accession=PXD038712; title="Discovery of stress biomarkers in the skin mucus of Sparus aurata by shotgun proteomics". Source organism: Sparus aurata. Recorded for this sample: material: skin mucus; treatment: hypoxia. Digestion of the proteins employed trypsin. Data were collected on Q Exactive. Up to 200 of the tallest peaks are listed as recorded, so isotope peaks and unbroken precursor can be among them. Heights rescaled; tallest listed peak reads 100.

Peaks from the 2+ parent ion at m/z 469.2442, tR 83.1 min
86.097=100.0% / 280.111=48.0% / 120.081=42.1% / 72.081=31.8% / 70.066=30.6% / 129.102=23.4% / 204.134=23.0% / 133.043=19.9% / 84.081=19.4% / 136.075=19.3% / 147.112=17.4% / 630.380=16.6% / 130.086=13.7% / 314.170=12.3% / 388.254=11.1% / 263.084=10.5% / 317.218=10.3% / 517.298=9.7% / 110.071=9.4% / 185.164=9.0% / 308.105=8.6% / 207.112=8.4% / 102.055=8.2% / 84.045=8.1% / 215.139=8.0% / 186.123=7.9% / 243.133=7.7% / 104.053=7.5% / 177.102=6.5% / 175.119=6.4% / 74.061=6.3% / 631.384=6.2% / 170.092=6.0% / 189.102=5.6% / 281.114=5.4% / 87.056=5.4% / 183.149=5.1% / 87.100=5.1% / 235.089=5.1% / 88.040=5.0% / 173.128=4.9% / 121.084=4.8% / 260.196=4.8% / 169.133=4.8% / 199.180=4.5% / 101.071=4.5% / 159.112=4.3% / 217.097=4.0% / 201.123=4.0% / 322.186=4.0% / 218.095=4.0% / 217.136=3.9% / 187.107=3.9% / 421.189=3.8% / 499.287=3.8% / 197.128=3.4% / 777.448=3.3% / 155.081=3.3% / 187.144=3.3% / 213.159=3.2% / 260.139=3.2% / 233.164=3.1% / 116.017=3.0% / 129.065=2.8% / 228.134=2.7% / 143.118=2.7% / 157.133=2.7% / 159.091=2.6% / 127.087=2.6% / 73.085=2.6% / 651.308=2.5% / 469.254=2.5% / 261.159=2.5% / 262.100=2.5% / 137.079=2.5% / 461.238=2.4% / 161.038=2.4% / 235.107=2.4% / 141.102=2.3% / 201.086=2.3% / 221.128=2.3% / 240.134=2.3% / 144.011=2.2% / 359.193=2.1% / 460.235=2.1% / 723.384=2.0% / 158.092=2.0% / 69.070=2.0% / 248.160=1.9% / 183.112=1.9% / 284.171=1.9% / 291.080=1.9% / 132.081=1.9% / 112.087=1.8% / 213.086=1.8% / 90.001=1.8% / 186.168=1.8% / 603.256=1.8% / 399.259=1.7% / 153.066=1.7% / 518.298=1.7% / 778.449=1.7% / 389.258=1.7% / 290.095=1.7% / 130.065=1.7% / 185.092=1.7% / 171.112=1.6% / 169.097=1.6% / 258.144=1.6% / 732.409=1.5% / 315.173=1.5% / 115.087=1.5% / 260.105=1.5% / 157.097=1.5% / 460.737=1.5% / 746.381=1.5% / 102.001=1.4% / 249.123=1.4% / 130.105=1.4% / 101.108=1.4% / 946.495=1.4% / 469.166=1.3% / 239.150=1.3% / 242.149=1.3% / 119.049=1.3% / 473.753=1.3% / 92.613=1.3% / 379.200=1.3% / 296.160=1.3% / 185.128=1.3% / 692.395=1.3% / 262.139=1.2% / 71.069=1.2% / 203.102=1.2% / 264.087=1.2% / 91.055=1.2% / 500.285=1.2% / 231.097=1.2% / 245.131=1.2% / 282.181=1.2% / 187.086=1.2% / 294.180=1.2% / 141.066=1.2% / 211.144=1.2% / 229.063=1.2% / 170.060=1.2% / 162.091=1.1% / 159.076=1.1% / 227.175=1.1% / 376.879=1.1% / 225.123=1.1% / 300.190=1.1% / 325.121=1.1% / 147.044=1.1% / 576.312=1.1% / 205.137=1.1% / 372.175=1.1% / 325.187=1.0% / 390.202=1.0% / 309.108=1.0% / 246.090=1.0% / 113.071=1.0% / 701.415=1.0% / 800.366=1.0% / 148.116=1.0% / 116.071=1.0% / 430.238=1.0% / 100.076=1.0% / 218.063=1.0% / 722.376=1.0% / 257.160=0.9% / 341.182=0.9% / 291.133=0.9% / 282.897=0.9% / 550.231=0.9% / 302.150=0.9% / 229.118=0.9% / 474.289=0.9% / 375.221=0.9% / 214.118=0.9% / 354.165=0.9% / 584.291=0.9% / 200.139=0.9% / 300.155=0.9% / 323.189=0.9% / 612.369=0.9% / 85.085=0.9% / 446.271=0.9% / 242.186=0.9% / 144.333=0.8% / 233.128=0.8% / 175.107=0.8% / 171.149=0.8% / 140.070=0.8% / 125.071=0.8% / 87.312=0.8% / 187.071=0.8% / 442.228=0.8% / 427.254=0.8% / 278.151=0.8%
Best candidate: C[+57.0215]FLEALGK - 0.99
Mods: carbamidomethylation on C1
Molecular formula: C42H68N10O12S
Precursor mass error: -0.0 ppm
Cleavages seen: 7 of 7
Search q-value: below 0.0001
Measured neutral mass: 936.474 Da
Residues whose order the peaks leave open: none
Fragment annotation: 84.045 -> E-18 immonium, 84.081 -> K-17 immonium, 85.085 -> K-17 immonium iso1, 86.097 -> L/I immonium, 87.100 -> L/I immonium iso1, 101.108 -> K immonium, 102.055 -> E immonium, 120.081 -> F immonium, 121.084 -> F immonium iso1, 129.102 -> y1-18, 130.086 -> y1-17, 130.105 -> y1-18 iso1, 133.043 -> a1, 143.118 -> internal LG-28, 147.112 -> y1, 148.116 -> y1 iso1, 157.133 -> internal AL-28, 171.112 -> internal LG, 185.128 -> internal AL, 186.123 -> y2-18, 187.107 -> y2-17, 201.086 -> internal EA, 204.134 -> y2, 205.137 -> y2 iso1, 215.139 -> internal LE-28, 225.123 -> internal LE-18, 233.164 -> internal FL-28, 242.149 -> internal ALG, 243.133 -> internal LE, 261.159 -> internal FL, 280.111 -> a2, 281.114 -> a2 iso1, 290.095 -> b2-18, 296.160 -> internal LEA-18, 300.190 -> y3-17, 308.105 -> b2, 309.108 -> b2 iso1, 314.170 -> internal LEA, 315.173 -> internal LEA iso1, 317.218 -> y3, 388.254 -> y4, 389.258 -> y4 iso1, 390.202 -> internal FLE, 421.189 -> b3, 427.254 -> internal LEAL, 460.235 -> prec-18(2+), 460.737 -> prec-18(2+) iso1, 461.238 -> internal FLEA, 499.287 -> y5-18, 500.285 -> y5-18 iso1, 517.298 -> y5, 518.298 -> y5 iso1, 550.231 -> b4, 603.256 -> b5-18, 612.369 -> y6-18, 630.380 -> y6, 631.384 -> y6 iso1, 777.448 -> y7, 778.449 -> y7 iso1